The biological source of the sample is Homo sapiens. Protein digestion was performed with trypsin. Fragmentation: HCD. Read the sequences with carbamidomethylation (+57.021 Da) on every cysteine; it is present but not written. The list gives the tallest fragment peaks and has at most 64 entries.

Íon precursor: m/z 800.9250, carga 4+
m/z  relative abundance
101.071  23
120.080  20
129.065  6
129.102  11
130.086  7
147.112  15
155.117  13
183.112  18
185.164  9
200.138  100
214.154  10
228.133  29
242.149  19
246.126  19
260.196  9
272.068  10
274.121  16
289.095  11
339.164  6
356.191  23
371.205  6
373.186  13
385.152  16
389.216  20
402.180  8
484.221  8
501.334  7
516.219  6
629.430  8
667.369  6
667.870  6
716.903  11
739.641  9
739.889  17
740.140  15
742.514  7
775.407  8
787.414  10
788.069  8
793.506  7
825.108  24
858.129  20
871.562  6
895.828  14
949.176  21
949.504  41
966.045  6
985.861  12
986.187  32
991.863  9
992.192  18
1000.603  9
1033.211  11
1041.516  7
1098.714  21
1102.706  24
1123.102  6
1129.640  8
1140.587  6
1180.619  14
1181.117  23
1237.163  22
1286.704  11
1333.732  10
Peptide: NLQCLVIDEADRILDVGFEEELKQIIK (confident)
Monoisotopic mass: 3199.6799 Da
Mass error: -2.8 ppm
Residues whose order the peaks leave open: N1-L2, E9-D15, G17-F18, Q24-I25
Interpreted peaks:
200.138 a2
949.504 y24(3+)+i
228.133 b2
825.108 y21(3+)
1181.117 y20(2+)+i
101.071 imm(Q)
356.191 b3
1237.163 y21(2+)
949.176 y24(3+)
120.080 imm(F)
858.129 y22(3+)
246.126 internal-CL-CO
242.149 internal-LQ
992.192 y25(3+)+i
274.121 internal-CL
147.112 y1
1180.619 y20(2+)
895.828 y23(3+)
373.186 internal-CLV
716.903 y12(2+)
1286.704 y22(2+)
289.095 internal-QC
129.102 y1-H2O
1333.732 y11
214.154 internal-LQ-CO
787.414 y20(3+)
1000.603 y8
991.863 y25(3+)
260.196 y2
629.430 y5
1129.640 y9
402.180 internal-LQC
742.514 y6
130.086 y1-NH3
501.334 y4
516.219 b4
871.562 y7
339.164 b3-NH3
1123.102 y19(2+)
667.870 y11(2+)+i
667.369 y11(2+)